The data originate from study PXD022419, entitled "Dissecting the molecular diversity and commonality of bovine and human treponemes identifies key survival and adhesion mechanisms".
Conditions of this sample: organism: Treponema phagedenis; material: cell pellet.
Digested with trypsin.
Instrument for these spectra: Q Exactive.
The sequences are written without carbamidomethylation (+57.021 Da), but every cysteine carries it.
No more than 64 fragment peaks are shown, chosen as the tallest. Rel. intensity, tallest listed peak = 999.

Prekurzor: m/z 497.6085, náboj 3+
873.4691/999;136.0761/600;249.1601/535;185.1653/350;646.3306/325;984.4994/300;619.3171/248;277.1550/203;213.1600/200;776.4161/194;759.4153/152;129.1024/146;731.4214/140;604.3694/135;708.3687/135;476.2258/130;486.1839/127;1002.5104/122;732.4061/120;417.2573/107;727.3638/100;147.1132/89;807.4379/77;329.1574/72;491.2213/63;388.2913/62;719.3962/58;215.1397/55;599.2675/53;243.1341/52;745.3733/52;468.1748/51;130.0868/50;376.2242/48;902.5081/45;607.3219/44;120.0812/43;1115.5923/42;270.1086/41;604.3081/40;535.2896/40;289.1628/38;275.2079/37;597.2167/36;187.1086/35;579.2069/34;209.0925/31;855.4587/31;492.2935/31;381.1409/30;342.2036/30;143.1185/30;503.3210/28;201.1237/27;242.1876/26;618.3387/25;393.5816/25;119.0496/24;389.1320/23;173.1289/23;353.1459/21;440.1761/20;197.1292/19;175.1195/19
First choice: YIVIEPGDTDLKK (prob. 0.99)
Modifications: none
Molecular formula: C68H111N15O22
Precursor mass error: +0.6 ppm
Matched intensity: 65%
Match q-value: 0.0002
Source protein: DNA-directed RNA polymerase subunit beta' (rpoC, A0AAE6M8H3)
Protein positions: 134-146
Neutral mass: 1489.804 Da
Residues whose order the peaks leave open: Y1-I2
Fragment matches:
873.4691/999 y_8;136.0761/600 imm. Y;249.1601/535 a_2;185.1653/350 internal IV-CO;646.3306/325 unassigned;984.4994/300 y_9-H2O;619.3171/248 unassigned;277.1550/203 b_2;213.1600/200 internal IV;776.4161/194 y_7;759.4153/152 unassigned;129.1024/146 y_1-H2O;731.4214/140 unassigned;604.3694/135 y_5;708.3687/135 unassigned;476.2258/130 unassigned;486.1839/127 internal PGDTD;1002.5104/122 y_9;732.4061/120 unassigned;417.2573/107 unassigned;727.3638/100 unassigned;147.1132/89 y_1;807.4379/77 unassigned;329.1574/72 unassigned;491.2213/63 unassigned;388.2913/62 y_3;719.3962/58 y_6;215.1397/55 internal IE-CO;599.2675/53 internal PGDTDL;243.1341/52 internal IE;745.3733/52 unassigned;468.1748/51 unassigned;130.0868/50 y_1-NH3;376.2242/48 b_3;902.5081/45 unassigned;607.3219/44 unassigned;120.0812/43 unassigned;1115.5923/42 y_10;270.1086/41 internal PGD;604.3081/40 unassigned;535.2896/40 unassigned;289.1628/38 unassigned;275.2079/37 y_2;597.2167/36 unassigned;187.1086/35 unassigned;579.2069/34 unassigned;209.0925/31 unassigned;855.4587/31 y_8-H2O;492.2935/31 unassigned;381.1409/30 unassigned;342.2036/30 internal VIE;143.1185/30 unassigned;503.3210/28 y_4;201.1237/27 unassigned;242.1876/26 internal LK;618.3387/25 unassigned;393.5816/25 unassigned;119.0496/24 unassigned;389.1320/23 internal GDTD;173.1289/23 unassigned;353.1459/21 unassigned;440.1761/20 unassigned;197.1292/19 unassigned;175.1195/19 unassigned